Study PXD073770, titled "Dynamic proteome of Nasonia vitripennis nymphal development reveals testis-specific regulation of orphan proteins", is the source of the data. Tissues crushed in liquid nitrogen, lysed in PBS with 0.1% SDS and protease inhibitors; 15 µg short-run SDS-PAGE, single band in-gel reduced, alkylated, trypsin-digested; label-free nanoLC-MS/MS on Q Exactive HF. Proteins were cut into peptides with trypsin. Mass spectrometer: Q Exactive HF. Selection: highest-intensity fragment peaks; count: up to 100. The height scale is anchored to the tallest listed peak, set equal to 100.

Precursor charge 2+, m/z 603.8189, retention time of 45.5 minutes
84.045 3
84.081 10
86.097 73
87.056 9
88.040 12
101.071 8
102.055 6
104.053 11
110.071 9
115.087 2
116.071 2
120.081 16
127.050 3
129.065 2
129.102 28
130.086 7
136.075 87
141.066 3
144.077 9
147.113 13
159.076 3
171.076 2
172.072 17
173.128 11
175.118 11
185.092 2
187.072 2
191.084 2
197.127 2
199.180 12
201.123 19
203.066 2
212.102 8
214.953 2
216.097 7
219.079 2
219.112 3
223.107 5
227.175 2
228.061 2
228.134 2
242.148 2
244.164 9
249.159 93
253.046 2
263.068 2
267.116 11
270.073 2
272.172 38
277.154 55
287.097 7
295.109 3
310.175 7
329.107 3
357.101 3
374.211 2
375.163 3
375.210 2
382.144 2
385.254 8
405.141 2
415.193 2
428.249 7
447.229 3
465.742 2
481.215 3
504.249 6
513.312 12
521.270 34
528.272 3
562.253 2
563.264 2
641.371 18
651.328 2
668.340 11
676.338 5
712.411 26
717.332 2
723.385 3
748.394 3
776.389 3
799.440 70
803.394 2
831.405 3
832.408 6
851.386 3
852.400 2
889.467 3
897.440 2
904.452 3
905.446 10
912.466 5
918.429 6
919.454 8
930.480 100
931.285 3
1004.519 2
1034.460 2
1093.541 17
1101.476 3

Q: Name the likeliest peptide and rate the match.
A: IYMSAQQIPR
Assignment confidence: 99%

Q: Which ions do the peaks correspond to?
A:
y1: 175.118
y2: 272.172
y3: 385.254
y4: 513.312
y5: 641.371
y6: 712.411
y7: 799.440
y8: 930.480
y8++: 465.742
y9: 1093.541
b2: 277.154
y8-H2O: 912.466
b8-NH3: 918.429
a2: 249.159
internal SA-H2O: 141.066
internal SA: 159.076
internal MS-CO: 191.084
internal MS: 219.079
internal QI: 242.148
internal YM-CO: 267.116
internal YM: 295.109
internal YMS: 382.144
internal SAQQ: 415.193
imm Q-NH3: 84.045
imm L/I: 86.097
imm Q: 101.071
imm M: 104.053
imm Y: 136.075

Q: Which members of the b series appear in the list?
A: b2.

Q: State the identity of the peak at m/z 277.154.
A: The peak at m/z 277.154 comes from b2, that is, the first 2 residues (IY), charge 1+.

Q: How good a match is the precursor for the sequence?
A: The error is +0.5 ppm relative to the theoretical m/z of 603.8186.

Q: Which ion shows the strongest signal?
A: The peak at m/z 930.480 is y8: the last 8 residues (MSAQQIPR), charge 1+.